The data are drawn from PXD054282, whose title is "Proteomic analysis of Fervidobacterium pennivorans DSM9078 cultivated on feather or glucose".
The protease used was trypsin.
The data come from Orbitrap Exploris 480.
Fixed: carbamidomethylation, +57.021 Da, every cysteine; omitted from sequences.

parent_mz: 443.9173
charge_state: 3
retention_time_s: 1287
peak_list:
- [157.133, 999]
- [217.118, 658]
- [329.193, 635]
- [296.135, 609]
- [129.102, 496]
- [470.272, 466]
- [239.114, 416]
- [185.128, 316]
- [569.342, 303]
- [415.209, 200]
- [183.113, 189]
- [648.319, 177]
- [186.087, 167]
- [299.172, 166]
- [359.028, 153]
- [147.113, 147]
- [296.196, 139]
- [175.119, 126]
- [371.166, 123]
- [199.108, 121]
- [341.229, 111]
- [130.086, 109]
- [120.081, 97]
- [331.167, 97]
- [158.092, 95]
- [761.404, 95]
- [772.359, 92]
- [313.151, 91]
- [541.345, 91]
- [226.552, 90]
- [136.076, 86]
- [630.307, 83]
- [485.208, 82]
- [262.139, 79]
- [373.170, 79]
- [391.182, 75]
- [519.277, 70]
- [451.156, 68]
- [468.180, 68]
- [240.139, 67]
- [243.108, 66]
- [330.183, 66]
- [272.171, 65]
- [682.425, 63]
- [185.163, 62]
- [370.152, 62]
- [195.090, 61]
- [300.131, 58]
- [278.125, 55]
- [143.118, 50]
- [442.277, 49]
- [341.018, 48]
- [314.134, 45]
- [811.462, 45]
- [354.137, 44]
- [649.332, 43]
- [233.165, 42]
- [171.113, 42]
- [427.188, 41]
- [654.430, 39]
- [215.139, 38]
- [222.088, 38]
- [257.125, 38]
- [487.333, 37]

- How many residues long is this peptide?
  Residues: 11.

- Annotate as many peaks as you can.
  y1 +K 147.113
y2 +D 262.139
y3 +E 391.182
y4 +K 519.277
y5 +E 648.319
y6 +I 761.404
b3 +RAL 341.229
b4 +E 470.272
b5 +V 569.342
b6 +I 682.425
b7 +E 811.462
y1-H2O 129.102
y1-NH3 130.086
y3-H2O 373.170
y5-H2O 630.307
a4 442.277
a5 541.345
a6 654.430

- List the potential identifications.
  RALEVIEKEDK
Probability correct: 0.99

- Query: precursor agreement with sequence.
  Against the calculated m/z of 443.9173, the error is +0.1 ppm.

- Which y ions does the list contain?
  y1, y2, y3, y4, y5 and y6.

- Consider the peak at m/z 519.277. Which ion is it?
  You are looking at y4 at m/z 519.277, which corresponds to the last 4 residues (KEDK), charge 1+.

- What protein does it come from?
  Glutamyl-tRNA(Gln) amidotransferase subunit A (gatA, H9UEJ7), residues 34 to 44.